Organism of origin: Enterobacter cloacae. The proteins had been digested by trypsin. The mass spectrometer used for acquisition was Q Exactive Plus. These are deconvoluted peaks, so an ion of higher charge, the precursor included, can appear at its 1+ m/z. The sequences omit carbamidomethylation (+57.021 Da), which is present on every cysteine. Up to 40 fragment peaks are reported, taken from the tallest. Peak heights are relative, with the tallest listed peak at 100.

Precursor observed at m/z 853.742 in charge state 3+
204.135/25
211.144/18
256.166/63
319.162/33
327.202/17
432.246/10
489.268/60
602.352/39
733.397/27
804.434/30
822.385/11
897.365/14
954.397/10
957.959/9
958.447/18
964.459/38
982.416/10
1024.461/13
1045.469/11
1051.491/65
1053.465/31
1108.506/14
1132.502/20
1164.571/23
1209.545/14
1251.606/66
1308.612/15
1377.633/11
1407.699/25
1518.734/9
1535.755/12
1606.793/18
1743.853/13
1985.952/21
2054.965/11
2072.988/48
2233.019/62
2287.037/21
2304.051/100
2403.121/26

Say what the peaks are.
y2 +GK (204.135), y3 +D (319.162), y4 +I (432.246), y5 +G (489.268), y6 +L (602.352), y7 +M (733.397), y8 +A (804.434), y9 +C (964.459), y10 +S (1051.491), y11 +L (1164.571), y12 +S (1251.606), y14 +GV (1407.699), y15 +Q (1535.755), y16 +A (1606.793), y17 +H (1743.853), y19^2 +GN (957.959), y20 +A (1985.952), y21 +S (2072.988), y22 +C (2233.019), y23 +A (2304.051), y24 +V (2403.121), b3 +GVV (256.166), b4 +A (327.202), b11 (1024.461), b13 +QG (1209.545), b14 +V (1308.612), y15-17 (1518.734), y21-18 (2054.965), y22-17^2 (1108.506), y23-17 (2287.037), b15-18 (1377.633)

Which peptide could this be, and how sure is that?
#1 GVVACSAGNHAQGVSLSCAMLGIDGK | near certain